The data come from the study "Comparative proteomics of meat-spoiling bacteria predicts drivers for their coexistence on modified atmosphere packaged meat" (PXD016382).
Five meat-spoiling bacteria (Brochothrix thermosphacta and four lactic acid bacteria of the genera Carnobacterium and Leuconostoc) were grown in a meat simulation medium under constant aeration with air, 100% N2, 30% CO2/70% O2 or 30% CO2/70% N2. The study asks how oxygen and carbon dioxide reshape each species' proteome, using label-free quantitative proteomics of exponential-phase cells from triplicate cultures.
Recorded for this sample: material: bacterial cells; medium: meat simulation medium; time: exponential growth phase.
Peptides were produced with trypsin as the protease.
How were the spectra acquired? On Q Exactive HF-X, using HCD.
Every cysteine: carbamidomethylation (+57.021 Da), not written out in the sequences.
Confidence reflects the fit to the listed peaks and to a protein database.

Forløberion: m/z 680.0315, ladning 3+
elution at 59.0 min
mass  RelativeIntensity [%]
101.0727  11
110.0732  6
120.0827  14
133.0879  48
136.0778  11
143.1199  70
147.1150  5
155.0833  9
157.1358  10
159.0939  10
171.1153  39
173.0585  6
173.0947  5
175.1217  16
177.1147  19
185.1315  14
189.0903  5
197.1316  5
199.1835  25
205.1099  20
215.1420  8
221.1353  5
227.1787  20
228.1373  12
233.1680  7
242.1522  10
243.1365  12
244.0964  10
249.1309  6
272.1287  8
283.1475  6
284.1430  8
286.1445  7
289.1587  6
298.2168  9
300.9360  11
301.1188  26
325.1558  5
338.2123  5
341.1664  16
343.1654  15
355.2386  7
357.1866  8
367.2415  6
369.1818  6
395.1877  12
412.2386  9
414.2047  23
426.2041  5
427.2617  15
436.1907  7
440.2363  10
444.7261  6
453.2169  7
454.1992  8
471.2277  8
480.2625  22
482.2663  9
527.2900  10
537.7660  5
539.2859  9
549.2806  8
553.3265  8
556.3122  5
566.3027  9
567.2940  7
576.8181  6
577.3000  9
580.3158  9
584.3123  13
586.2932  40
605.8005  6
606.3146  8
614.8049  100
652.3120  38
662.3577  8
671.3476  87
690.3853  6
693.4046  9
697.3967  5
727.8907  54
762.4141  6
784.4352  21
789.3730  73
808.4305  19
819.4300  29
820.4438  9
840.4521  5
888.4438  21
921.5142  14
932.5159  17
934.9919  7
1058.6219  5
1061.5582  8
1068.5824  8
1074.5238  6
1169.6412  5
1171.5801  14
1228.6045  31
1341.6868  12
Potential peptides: {"GLGDQLIIGPWVHGDFSAR": "very strong, 99%"}
Modified residues: none
Elemental formula: C93H140N26O26
Explained intensity: 66%
Precursor neutral mass: 2037.073 Da
Stretches of unproven order: G1-L2, G14-D15, F16-A18
Assigned peaks: 101.07 (imm(Q)); 110.07 (imm(H)); 120.08 (imm(F)); 143.12 (a2); 155.08 (int(GP)); 159.09 (imm(W)); 171.12 (b2); 173.06 (int(GD)); 175.12 (y1); 199.18 (int(LI-CO)); 227.18 (int(LI)); 228.14 (b3); 242.15 (int(QL)); 244.10 (int(DQ)); 284.14 (int(PW)); 286.14 (int(LGD)); 301.12 (int(GDQ)); 325.16 (b4-H2O); 341.17 (int(GPW)); 343.17 (b4); 355.24 (int(QLI)); 395.19 (y7 2+); 414.20 (int(LGDQ)); 440.24 (int(GPWV)); 444.73 (y8 2+); 453.22 (b5-H2O); 454.20 (b5-NH3); 471.23 (b5); 480.26 (y4); 537.77 (y9 2+); 556.31 (a6); 566.30 (b6-H2O); 577.30 (int(PWVHG)); 584.31 (b6); 586.29 (y10 2+); 605.80 (y11-H2O 2+); 614.80 (y11 2+); 652.31 (y6); 671.35 (y12 2+); 697.40 (b7); 727.89 (y13 2+); 784.44 (y14 2+); 789.37 (y7); 888.44 (y8); 1074.52 (y9); 1171.58 (y10); 1228.60 (y11); 1341.69 (y12)
Looks chimeric with: TSTFLDIYIER, 2+, precursor 679.37. Ions: 189.09 (b2); 580.32 (y4); 693.40 (y5); 808.43 (y6); 921.51 (y7); 1068.58 (y8); 1169.64 (y9)